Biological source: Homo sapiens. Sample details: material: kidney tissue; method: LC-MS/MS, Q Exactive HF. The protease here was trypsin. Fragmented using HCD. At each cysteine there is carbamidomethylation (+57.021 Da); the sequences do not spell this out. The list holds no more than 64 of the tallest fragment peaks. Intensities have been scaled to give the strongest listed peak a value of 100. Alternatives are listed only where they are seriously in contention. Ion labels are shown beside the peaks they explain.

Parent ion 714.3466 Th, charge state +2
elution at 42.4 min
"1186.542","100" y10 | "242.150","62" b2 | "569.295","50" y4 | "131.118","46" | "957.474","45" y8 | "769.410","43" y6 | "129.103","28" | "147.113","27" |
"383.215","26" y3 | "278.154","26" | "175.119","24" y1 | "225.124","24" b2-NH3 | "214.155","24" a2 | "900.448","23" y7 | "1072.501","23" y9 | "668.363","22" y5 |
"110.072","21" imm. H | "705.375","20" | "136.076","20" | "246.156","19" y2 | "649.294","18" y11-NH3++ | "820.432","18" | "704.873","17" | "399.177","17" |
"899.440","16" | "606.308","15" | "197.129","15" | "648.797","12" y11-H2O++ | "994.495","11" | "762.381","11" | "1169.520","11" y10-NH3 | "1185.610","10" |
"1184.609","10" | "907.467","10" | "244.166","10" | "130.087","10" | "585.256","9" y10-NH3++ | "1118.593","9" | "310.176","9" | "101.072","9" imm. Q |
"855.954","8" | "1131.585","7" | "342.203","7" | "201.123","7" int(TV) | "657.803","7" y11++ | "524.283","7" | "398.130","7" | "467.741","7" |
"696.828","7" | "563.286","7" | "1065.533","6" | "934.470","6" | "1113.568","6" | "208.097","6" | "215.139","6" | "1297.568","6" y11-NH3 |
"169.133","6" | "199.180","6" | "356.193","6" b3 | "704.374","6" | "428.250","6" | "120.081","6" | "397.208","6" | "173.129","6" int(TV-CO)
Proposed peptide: LQNDGMTVWHAR 0.99
Elemental formula: C61H94N20O18S
Protein match: 1-phosphatidylinositol 4,5-bisphosphate phosphodiesterase delta-4 (PLCD4, Q9BRC7)
Residues: 40-51
Observed mass: 1426.679 Da
Residues whose order the peaks leave open: none